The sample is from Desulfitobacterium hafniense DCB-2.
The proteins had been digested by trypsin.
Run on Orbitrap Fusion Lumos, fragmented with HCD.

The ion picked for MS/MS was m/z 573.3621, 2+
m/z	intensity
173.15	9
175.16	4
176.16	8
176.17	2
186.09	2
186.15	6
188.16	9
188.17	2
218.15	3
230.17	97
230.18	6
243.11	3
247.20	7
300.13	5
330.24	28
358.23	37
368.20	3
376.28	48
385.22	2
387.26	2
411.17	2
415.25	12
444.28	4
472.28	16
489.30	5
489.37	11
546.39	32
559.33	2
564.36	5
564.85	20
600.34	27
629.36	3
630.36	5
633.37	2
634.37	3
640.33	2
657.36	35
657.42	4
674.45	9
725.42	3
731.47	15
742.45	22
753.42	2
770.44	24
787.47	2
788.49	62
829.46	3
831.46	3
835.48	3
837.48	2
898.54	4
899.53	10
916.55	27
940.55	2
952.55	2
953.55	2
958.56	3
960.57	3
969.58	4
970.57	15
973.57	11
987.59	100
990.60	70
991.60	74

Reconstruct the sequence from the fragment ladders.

The 2+ precursor at m/z 573.3621 corresponds to a neutral mass of 1144.710 Da.

Stepping through the y ions from the C-terminus, beginning from water plus a proton (19.018):
y1 376.28: +357.26 = K(+229.16)
y2 489.37: +113.09 = L/I
y3 546.39: +57.02 = G
y4 674.45: +128.06 = Q
y5 731.47: +57.02 = G
y6 788.49: +57.02 = G
MH+ - last y ion: 357.23 = Q with the terminal +229.16

b ladder as read from the N-terminus, with a proton (1.007) as the base:
b1 358.23: +357.22 = Q with the terminal +229.16
b2 415.25: +57.02 = G
b3 472.28: +57.03 = G
b4 600.34: +128.06 = Q
b5 657.36: +57.02 = G
b6 770.44: +113.08 = L/I
Final b -> MH+ less water: 357.27 = K(+229.16)

The sequence assigned to this spectrum is [+229.1629]-QGGQGIK[+229.1629], and its computed mass is 1144.697 Da. The ladders do not distinguish L from I.

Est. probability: 99%
What each peak is: 230.17 = intact tag | 788.49 = y6 | 376.28 = y1 | 358.23 = b1 | 657.36 = b5 | 546.39 = y3 | 330.24 = a1 | 600.34 = b4 | 770.44 = b6 | 742.45 = a6 | 564.85 = precursor-NH3(2+) | 472.28 = b3 | 731.47 = y5 | 415.25 = b2 | 489.37 = y2 | 674.45 = y4 | 564.36 = precursor-H2O(2+) | 300.13 = GGQG internal | 657.42 = y4-NH3 | 444.28 = a3 | 629.36 = a5 | 243.11 = GGQ internal | 640.33 = b5-NH3 | 186.09 = GQ internal | 387.26 = a2 | 753.42 = b6-NH3